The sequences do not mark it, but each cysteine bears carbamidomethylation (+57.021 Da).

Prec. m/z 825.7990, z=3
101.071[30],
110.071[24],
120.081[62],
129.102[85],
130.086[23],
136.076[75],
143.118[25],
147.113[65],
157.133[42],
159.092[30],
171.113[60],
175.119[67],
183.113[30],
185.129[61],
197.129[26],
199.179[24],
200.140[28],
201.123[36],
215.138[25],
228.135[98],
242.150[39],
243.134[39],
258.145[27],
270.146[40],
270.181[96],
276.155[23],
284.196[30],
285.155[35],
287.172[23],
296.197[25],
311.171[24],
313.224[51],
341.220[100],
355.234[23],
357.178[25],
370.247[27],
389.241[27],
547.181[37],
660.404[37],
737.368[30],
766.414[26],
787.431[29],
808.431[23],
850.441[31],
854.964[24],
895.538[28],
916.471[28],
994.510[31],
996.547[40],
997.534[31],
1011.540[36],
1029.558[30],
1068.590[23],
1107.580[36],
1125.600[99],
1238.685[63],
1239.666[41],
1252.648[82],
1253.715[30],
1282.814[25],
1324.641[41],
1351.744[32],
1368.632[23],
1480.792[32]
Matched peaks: y(1) +K at 147.11 | y(2) +E at 276.16 | y(3) +I at 389.24 | y(9) at 996.55 | y(10) +E at 1125.60 | y(11) +I at 1238.69 | y(12) +L at 1351.74 | y(13) +E at 1480.79 | y(20) 2+ at 1011.54 | b(2) +IG at 171.11 | b(3) +V at 270.18 | b(4) +A at 341.22 | y(1)-H2O at 129.10 | y(1)-NH3 at 130.09 | y(2)-H2O at 258.15 | y(10)-H2O at 1107.58 | a(2) at 143.12 | a(4) at 313.22 | int. GVA at 228.14 | int. AIG at 242.15 | int. VAI at 284.20 | int. GIGG at 285.16 | int. GGLE at 357.18 | imm. Q at 101.07 | imm. H at 110.07
First choice: IGVAIGSGIGGLELIETGHQALIEK 99%
Calculated mass: 2474.3744 Da
Precursor error: +0.3 ppm
Backbone bonds with an ion: 12 of 24
Protein: 3-oxoacyl-[acyl-carrier-protein] synthase 2 (fabF, Q9KQH9)
Protein's organism: Vibrio cholerae

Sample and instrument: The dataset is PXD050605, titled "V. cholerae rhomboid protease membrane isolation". The material is from Vibrio cholerae O1 biovar El Tor str. N16961. Conditions of this sample: strain: N16961; material: membrane fraction; fraction: gel band 10. Proteins were digested with trypsin. The measurements were made on Orbitrap Fusion Lumos.